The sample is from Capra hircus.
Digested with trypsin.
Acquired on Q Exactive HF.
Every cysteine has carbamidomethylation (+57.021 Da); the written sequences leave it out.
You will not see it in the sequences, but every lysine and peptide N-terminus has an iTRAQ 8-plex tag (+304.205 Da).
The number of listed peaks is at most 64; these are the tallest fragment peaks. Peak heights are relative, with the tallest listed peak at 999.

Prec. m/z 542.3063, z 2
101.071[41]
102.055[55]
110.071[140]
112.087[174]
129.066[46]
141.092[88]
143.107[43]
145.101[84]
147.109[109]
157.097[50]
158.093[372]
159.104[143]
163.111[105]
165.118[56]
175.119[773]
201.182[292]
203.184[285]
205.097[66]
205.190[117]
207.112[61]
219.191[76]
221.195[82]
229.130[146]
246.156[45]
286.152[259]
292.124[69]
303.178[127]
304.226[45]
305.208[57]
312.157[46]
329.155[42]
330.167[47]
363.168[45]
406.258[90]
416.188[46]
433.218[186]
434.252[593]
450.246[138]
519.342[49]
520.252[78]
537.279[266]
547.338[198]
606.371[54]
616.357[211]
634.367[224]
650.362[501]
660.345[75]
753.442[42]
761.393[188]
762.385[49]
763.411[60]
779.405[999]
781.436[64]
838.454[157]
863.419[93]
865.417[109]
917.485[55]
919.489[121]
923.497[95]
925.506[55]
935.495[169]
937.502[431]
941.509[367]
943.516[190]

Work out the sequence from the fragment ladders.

Charge 2+ and m/z 542.3063 put the neutral mass of the precursor at 1082.598 Da.

y series, C-terminal end first, starting from the mass of water plus a proton (19.018):
y1 175.119: +156.101 = R
y2 246.156: +71.037 = A
y3 303.178: +57.022 = G
y4 450.246: +147.068 = F
y5 537.279: +87.033 = S
y6 650.362: +113.083 = L/I
Mass difference, last y ion to MH+: 433.24 = E with the terminal +304.21

b series, N-terminal residue first, counted from a proton (1.007):
b1 434.252: +433.245 = E with the terminal +304.21
b2 547.338: +113.086 = L/I
b3 634.367: +87.029 = S
b4 781.436: +147.069 = F
b5 838.454: +57.018 = G
Subtracting water and the last b ion from MH+: 227.14 = a mass that would fit A + R, or L/I + N, or Q + V

So the match is ELSFGAR, and its mass works out to 1082.603 Da. Caveat: nothing in these steps tells L from I.

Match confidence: firm
Explained peaks: 175.119 y1 +R; 246.156 y2 +A; 303.178 y3 +G; 450.246 y4 +F; 537.279 y5 +S; 650.362 y6 +L; 434.252 b1 +E; 547.338 b2 +L; 634.367 b3 +S; 781.436 b4 +F; 838.454 b5 +G; 158.093 y1-NH3; 229.130 y2-NH3; 286.152 y3-NH3; 433.218 y4-NH3; 520.252 y5-NH3; 616.357 b3-H2O; 406.258 a1; 519.342 a2; 606.371 a3; 753.442 a4; 101.071 int(GA-CO); 129.066 int(GA); 205.097 int(FG); 363.168 int(SFGA); 102.055 imm E; 112.087 imm R-NH3